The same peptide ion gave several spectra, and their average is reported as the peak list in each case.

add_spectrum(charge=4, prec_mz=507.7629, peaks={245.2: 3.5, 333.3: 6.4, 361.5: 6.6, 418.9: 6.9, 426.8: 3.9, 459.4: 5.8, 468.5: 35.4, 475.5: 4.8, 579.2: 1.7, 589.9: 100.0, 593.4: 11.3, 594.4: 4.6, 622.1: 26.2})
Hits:
1. FNNNFNKDVVDKIFSAR (prob. 90%)
Mods: none
Theoretical neutral mass: 2027.0225 Da
Explained intensity: 97%
Order taken from the database: F1-N2, N3-N6, K7-V9, I13-F14, S15-R17
Fragment ions: 333.3 (y3), 593.4 (y5), 361.5 (y6++), 418.9 (y7++), 468.5 (y8++), 426.8 (y11+++), 589.9 (y15+++), 459.4 (y8-H2O++), 245.2 (b2-NH3), 622.1 (y16-NH3+++ or y16-H2O+++), 594.4 (y5 iso1)

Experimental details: organism=Plasmodium falciparum. How were the ions fragmented? By CID. MS2 resolution: low (0.5 m/z tolerance).